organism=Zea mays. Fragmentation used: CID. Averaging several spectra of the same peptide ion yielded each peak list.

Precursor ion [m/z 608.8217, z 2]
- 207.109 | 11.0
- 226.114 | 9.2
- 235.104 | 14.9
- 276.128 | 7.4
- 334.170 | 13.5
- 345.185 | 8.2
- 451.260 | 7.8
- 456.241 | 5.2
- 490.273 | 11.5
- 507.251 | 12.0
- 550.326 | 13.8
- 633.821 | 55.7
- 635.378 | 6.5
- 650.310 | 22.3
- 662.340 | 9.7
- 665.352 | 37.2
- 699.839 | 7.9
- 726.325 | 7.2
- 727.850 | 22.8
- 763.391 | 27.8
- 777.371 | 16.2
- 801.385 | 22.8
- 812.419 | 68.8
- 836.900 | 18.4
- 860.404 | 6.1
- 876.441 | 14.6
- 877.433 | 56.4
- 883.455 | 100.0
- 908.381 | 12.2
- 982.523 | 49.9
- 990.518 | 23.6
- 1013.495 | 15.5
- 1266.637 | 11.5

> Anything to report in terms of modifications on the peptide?
No reportable modification.

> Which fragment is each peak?
a2 207.109; b2 235.104; b3 334.170; y3 451.260; y4 550.326; y5 665.352; y6 812.419; y7 883.455; y8 982.523

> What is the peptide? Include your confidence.
1. AYVAFDVLYR: 0.99

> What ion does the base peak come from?
Identity of m/z 883.455: y7 - the last 7 residues (AFDVLYR), charge 1+.